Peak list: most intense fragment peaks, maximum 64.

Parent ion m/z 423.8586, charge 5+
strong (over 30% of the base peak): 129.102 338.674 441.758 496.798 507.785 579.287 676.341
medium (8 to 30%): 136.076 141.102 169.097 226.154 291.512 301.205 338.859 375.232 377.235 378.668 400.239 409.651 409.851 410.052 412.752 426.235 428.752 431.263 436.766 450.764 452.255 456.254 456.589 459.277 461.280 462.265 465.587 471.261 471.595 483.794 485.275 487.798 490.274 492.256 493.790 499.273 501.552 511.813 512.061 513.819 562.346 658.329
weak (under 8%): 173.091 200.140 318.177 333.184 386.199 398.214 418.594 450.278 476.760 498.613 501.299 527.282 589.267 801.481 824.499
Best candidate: APKAKKEAPAPPKAEAKAKAL
Match confidence: highly likely, 90%
Backbone bonds with an ion: 9 of 20 | Protein: Large ribosomal subunit protein uL23 (RPL23A, P62750) | Precursor neutral mass: 2114.257 Da
Matched peaks: 141.102 is a2 | 169.097 is b2 | 301.205 is y6^2 | 375.232 is y11^3 | 377.235 is b7^2 | 409.651 is y20^5 | 409.851 is y20^5 isotope | 410.052 is y20^5 2nd isotope | 412.752 is b8^2 | 431.263 is y13^3 | 461.280 is b9^2 | 487.798 is b10-H2O^2 | 496.798 is b10^2 | 513.819 is y10^2 | 562.346 is y11^2 | 801.481 is y8 | 824.499 is b8

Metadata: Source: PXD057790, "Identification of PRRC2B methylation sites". Species sampled: Homo sapiens. Sample conditions: strain: HEK 293T; extract: chymotrypsin digest. The enzyme used for digestion was chymotrypsin. Setup: Q Exactive, HCD.